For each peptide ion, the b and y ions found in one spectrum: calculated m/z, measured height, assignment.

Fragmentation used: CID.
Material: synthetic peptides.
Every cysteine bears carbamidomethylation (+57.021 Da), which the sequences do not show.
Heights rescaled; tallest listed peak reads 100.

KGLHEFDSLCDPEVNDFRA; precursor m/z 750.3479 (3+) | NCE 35
246.156	1	y2
283.158	1	b5^2
299.208	1	b3
393.224	24	y3
414.206	1	b7^2
425.706	1	y7^2
436.267	3	b4
457.722	2	b8^2
474.233	38	y8^2
508.251	5	y4
514.264	13	b9^2
531.746	7	y9^2
565.309	3	b5
594.279	37	b10^2
611.761	8	y10^2
622.294	30	y5
651.793	100	b11^2
668.304	6	y11^2
700.319	11	b12^2
712.378	7	b6
721.363	43	y6
764.840	16	b13^2
814.375	40	b14^2
827.405	7	b7
842.867	2	y14^2
850.405	9	y7
871.396	8	b15^2
907.388	2	y15^2
914.437	4	b8
928.910	33	b16^2
947.458	71	y8
975.918	3	y16^2
1027.521	16	b9
1032.460	1	y17^2
1060.971	2	y18^2
1062.485	20	y9
1187.551	11	b10
1222.516	6	y10
1302.578	25	b11
1422.632	1	y12

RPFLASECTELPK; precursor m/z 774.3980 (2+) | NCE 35
244.166	13	y2
254.161	1	b2
336.695	1	b6^2
357.250	6	y3
401.216	1	b7^2
401.230	1	b3
438.710	1	y7^2
481.232	1	b8^2
486.292	3	y4
514.314	2	b4
517.745	1	y9^2
531.755	2	b9^2
574.287	1	y10^2
585.351	4	b5
587.340	8	y5
596.277	6	b10^2
647.821	1	y11^2
652.819	3	b11^2
672.383	2	b6
696.347	1	y12^2
701.345	1	b12^2
747.371	6	y6
801.425	7	b7
876.413	1	y7
961.456	4	b8
963.445	2	y8
1034.482	2	y9
1062.504	5	b9
1147.566	2	y10
1191.546	43	b10
1294.635	2	y11
1304.630	100	b11
1391.688	7	y12
1401.683	1	b12

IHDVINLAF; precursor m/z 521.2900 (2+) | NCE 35
166.086	18	y1
233.126	1	b4^2
237.123	10	y2
251.150	1	b2
350.207	2	y3
366.177	1	b3
403.232	25	b7^2
438.751	100	b8^2
464.250	6	y4
465.246	14	b4
577.334	1	y5
578.330	5	b5
676.403	2	y6
692.373	4	b6
791.430	1	y7
805.457	20	b7
876.494	39	b8
928.489	1	y8

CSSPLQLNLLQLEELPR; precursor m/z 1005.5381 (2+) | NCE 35
272.172	1	y2
335.102	4	b3
385.256	31	y3
432.155	1	b4
499.287	4	y8^2
514.298	35	y4
545.239	5	b5
643.341	45	y5
669.393	1	y11^2
673.297	10	b6
733.422	6	y12^2
756.425	59	y6
786.381	20	b7
789.964	2	y13^2
838.491	100	y14^2
882.007	47	y15^2
884.484	75	y7
900.424	12	b8
925.523	2	y16^2
997.568	57	y8
1013.508	4	b9
1110.652	40	y9
1126.593	23	b10
1224.695	84	y10
1254.651	19	b11
1337.779	54	y11
1367.735	24	b12
1465.837	23	y12
1496.778	14	b13
1578.921	2	y13
1625.820	20	b14
1675.974	14	y14
1738.904	37	b15
1763.006	1	y15
1835.957	2	b16

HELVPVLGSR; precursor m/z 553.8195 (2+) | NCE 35
175.119	1	y1
262.151	1	y2
267.109	35	b2
288.661	1	b5^2
314.692	1	y6^2
319.172	2	y3
338.195	1	b6^2
364.227	1	y7^2
380.193	19	b3
420.769	1	y8^2
423.248	1	b8^2
432.257	2	y4
466.764	1	b9^2
479.261	46	b4
485.290	1	y9^2
531.325	2	y5
576.314	1	b5
628.378	100	y6
675.382	1	b6
727.446	36	y7
788.466	2	b7
840.530	90	y8
845.488	1	b8
932.520	1	b9
969.573	29	y9

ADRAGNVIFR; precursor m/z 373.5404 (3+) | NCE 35
161.597	1	y2^2
172.090	1	b3^2
175.119	2	y1
187.071	1	b2
207.608	1	b4^2
218.139	16	y3^2
236.119	1	b5^2
267.674	8	y4^2
293.141	8	b6^2
322.187	74	y2
324.695	4	y5^2
342.675	42	b7^2
353.206	1	y6^2
399.217	14	b8^2
414.210	1	b4
435.271	100	y3
466.775	4	y8^2
471.231	3	b5
472.751	1	b9^2
524.288	4	y9^2
534.340	8	y4
585.274	13	b6
648.383	1	y5
684.342	23	b7
705.404	1	y6
776.441	1	y7
797.426	1	b8

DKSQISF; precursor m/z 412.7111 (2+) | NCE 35
166.086	58	y1
230.114	1	b4^2
244.129	22	b2
253.118	90	y2
286.656	1	b5^2
330.172	18	b6^2
331.161	8	b3
355.198	1	y6^2
366.202	23	y3
459.220	24	b4
494.261	3	y4
572.304	100	b5
581.293	56	y5
659.336	96	b6
709.388	1	y6

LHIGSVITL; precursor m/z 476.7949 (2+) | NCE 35
211.132	1	b4^2
233.150	64	y2
251.150	3	b2
304.182	1	b6^2
346.234	9	y3
360.724	3	b7^2
364.234	3	b3
411.248	75	b8^2
420.253	1	y8^2
421.256	1	b4
445.302	6	y4
508.288	3	b5
532.334	1	y5
589.356	4	y6
607.356	14	b6
702.440	3	y7
720.440	100	b7
821.488	40	b8
839.499	1	y8

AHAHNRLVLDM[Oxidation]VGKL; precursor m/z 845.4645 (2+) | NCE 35
260.197	1	y2
280.140	2	b3
317.218	4	y3
396.220	2	y7^2
400.717	5	b7^2
416.287	4	y4
417.199	5	b4
450.252	2	b8^2
502.296	5	y9^2
531.242	3	b5
563.322	23	y5
564.307	10	b10^2
580.347	6	y10^2
637.825	24	b11^2
678.349	14	y6
687.343	24	b6
687.359	24	b12^2
715.870	24	b13^2
741.417	15	y13^2
779.917	100	b14^2
791.433	27	y7
800.427	12	b7
890.502	3	y8
899.496	26	b8
1003.586	4	y9
1012.580	21	b9
1127.607	61	b10
1159.687	3	y10
1273.730	3	y11
1274.642	9	b11
1373.711	9	b12
1410.789	6	y12
1430.732	3	b13
1481.826	2	y13

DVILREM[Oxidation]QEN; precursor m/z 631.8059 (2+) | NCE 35
215.103	13	b2
262.103	5	y2
299.190	1	b5^2
328.187	27	b3
390.162	12	y3
411.674	1	y6^2
437.229	1	b7^2
441.271	13	b4
468.216	1	y7^2
501.258	10	b8^2
524.758	69	y8^2
537.197	10	y4
565.779	100	b9^2
574.292	8	y9^2
597.372	40	b5
666.240	17	y5
726.414	18	b6
822.341	43	y6
873.450	42	b7
935.425	43	y7
1001.508	34	b8
1048.509	12	y8
1130.551	36	b9

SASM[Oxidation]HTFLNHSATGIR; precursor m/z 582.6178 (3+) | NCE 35
173.116	2	y3^2
175.119	3	y1
223.640	1	y4^2
246.108	4	b3
259.158	1	y5^2
288.203	1	y2
316.129	1	b6^2
345.224	4	y3
371.204	22	y7^2
389.663	2	b7^2
393.144	3	b4
428.225	13	y8^2
446.205	19	b8^2
446.272	19	y4
484.767	13	y9^2
503.227	12	b9^2
517.309	55	y5
530.203	100	b5
558.301	32	y10^2
571.756	46	b10^2
604.341	59	y6
608.825	15	y11^2
615.272	31	b11^2
631.250	5	b6
650.791	7	b12^2
677.355	49	y12^2
701.314	6	b13^2
729.825	3	b14^2
741.400	15	y7
750.872	19	y13^2
778.319	8	b7
786.367	18	b15^2
794.388	50	y14^2
829.907	1	y15^2
855.443	5	y8
891.403	5	b8
968.527	1	y9
1005.446	13	b9
1115.596	1	y10
1142.505	1	b10
1216.643	1	y11

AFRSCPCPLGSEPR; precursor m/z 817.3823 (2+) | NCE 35
272.172	42	y2
375.214	6	b3
378.206	1	y7^2
401.214	2	y3
440.184	1	b7^2
458.221	1	y8^2
462.246	3	b4
488.246	2	y4
488.710	2	b8^2
506.748	1	y9^2
545.252	7	b9^2
545.268	7	y5
573.763	1	b10^2
617.279	1	b11^2
622.277	9	b5
630.279	1	y11^2
658.352	2	y6
681.800	2	b12^2
708.330	5	y12^2
719.329	3	b6
730.326	1	b13^2
755.405	17	y7
879.360	9	b7
915.435	3	y8
976.413	1	b8
1012.488	37	y9
1089.497	10	b9
1146.518	6	b10
1172.519	7	y10
1233.550	5	b11
1259.551	16	y11
1362.593	100	b12
1459.646	3	b13

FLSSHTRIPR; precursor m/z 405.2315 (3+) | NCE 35
175.119	9	y1
193.132	1	y3^2
261.160	11	b2
271.182	2	y4^2
272.172	2	y2
321.706	1	y5^2
348.192	4	b3
385.256	23	y3
390.235	19	y6^2
415.219	1	b7^2
433.751	4	y7^2
435.224	1	b4
471.761	2	b8^2
477.267	100	y8^2
520.288	5	b9^2
533.809	13	y9^2
541.357	1	y4
572.283	1	b5
673.330	1	b6
779.464	1	y6
866.495	1	y7
942.516	1	b8
953.528	1	y8
1039.568	1	b9